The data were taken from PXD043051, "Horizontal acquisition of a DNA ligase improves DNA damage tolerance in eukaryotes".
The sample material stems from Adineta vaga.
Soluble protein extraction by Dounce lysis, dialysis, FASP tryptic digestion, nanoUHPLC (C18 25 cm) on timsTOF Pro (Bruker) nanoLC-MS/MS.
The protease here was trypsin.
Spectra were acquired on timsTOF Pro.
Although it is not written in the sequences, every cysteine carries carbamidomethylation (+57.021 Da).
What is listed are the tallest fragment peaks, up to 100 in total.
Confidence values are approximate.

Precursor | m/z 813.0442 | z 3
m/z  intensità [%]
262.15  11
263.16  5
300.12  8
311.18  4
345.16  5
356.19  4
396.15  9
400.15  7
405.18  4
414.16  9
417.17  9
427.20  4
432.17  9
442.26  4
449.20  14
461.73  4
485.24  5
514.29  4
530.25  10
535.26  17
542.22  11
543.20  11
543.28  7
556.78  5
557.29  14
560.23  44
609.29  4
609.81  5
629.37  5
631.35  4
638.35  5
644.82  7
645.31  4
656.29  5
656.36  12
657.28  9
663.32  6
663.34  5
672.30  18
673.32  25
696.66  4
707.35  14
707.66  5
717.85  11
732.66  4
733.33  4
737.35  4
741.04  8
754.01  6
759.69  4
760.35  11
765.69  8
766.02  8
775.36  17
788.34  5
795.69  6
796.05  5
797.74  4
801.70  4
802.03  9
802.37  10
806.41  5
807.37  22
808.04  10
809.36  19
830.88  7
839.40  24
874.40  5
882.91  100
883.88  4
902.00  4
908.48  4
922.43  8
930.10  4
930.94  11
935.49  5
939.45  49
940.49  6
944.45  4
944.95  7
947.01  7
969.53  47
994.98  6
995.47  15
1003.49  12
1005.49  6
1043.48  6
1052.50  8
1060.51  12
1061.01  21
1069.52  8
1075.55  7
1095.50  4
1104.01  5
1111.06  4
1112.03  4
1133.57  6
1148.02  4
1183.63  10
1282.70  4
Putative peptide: (+42.01)-TSSNQLSQDFAFFIHHSADSR
Match probability: 99%
Mods: acetylation on the N-terminus; Chemical formula: C106H153N31O36; Calculated monoisotopic mass: 2436.1095 Da; Cleavages seen: 14 of 20; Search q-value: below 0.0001; Residues whose order the peaks leave open: T1-S2, F10-F12, H16-S17, A18-D19, S20-R21
Explained peaks: 262.15 is y(2)+; 672.30 is y(6)+; 809.36 is y(7)+; 405.18 is y(7)++; 922.43 is y(8)+; 461.73 is y(8)++; 1069.52 is y(9)+; 535.26 is y(9)++; 717.85 is y(12)++; 775.36 is y(13)++; 839.40 is y(14)++; 882.91 is y(15)++; 939.45 is y(16)++; 1003.49 is y(17)++; 1060.51 is y(18)++; 1104.01 is y(19)++; 432.17 is b(4)+; 560.23 is b(5)+; 673.32 is b(6)+; 760.35 is b(7)+; 995.47 is b(17)++; 1052.50 is y(9)-NH3+; 830.88 is y(14)-NH3++; 930.94 is y(16)-NH3++; 994.98 is y(17)-NH3++; 1095.50 is y(19)-NH3++; 300.12 is b(3)-H2O+; 414.16 is b(4)-H2O+; 542.22 is b(5)-H2O+; 543.20 is b(5)-NH3+; 656.29 is b(6)-NH3+; 874.40 is b(15)-H2O++; 807.37 is precursor-NH3+++; 356.19 is internal NQL; 417.17 is internal SSNQ; 1061.01 is y(18)++ iso1
Apparently also in the isolation window: TGAIVDVPIGDELLGR, charge 2, m/z 812.95; its peaks: 557.29 is b(6)+; 656.36 is b(7)+; 969.53 is y(9)+; 1183.63 is y(11)+; 1282.70 is y(12)+